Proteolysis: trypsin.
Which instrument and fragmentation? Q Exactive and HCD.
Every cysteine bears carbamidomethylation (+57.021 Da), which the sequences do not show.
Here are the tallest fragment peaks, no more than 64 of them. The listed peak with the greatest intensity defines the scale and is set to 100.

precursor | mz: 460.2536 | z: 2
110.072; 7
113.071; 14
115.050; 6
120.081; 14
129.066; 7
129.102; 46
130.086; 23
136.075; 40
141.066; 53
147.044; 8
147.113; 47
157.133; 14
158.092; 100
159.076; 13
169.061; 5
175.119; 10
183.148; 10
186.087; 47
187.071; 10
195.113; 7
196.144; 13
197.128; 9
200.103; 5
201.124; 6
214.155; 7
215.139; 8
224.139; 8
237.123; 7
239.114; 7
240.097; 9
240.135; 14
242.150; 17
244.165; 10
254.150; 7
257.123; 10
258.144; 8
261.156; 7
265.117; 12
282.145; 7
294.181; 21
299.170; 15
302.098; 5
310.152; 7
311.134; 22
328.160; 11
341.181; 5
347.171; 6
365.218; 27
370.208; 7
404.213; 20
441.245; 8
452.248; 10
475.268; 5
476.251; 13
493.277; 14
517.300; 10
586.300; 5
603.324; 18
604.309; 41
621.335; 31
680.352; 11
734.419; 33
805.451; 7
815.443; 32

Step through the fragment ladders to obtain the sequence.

A precursor at m/z 460.2536 with charge 2+ means a neutral mass of 918.493 Da.

Reading from the C-terminal end, the y series starts at water plus a proton (19.018):
y1 147.113: +128.095 = K
y2 294.181: +147.068 = F
y3 365.218: +71.037 = A
y4 493.277: +128.059 = Q
y5 621.335: +128.058 = Q
y6 734.419: +113.084 = L/I
y7 805.451: +71.032 = A
Taking the last y ion from MH+ leaves 114.05 = N

The b series goes from the N-terminus, and its starting value is a proton (1.007):
b2 186.087: +185.080 = possibly A + N, or G + Q
b3 299.170: +113.083 = L/I

The peptide that matches is NAIQQAFK, with a calculated mass of 918.492 Da. The steps do not tell L from I, so the letters chosen there are not shown by the ladders.

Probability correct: 0.99
Assigned peaks: 120.081 is F immonium | 129.102 is y1-H2O | 130.086 is y1-NH3 | 147.113 is y1 | 158.092 is a2 | 169.061 is b2-NH3 | 186.087 is b2 | 200.103 is QA internal | 214.155 is IQ-CO internal | 242.150 is IQ internal | 257.123 is QQ internal | 282.145 is b3-NH3 | 294.181 is y2 | 299.170 is b3 | 328.160 is QQA internal | 347.171 is QAF internal | 365.218 is y3 | 370.208 is IQQ internal | 441.245 is AIQQ internal | 475.268 is y4-H2O | 476.251 is y4-NH3 | 493.277 is y4 | 604.309 is y5-NH3 | 621.335 is y5 | 734.419 is y6 | 805.451 is y7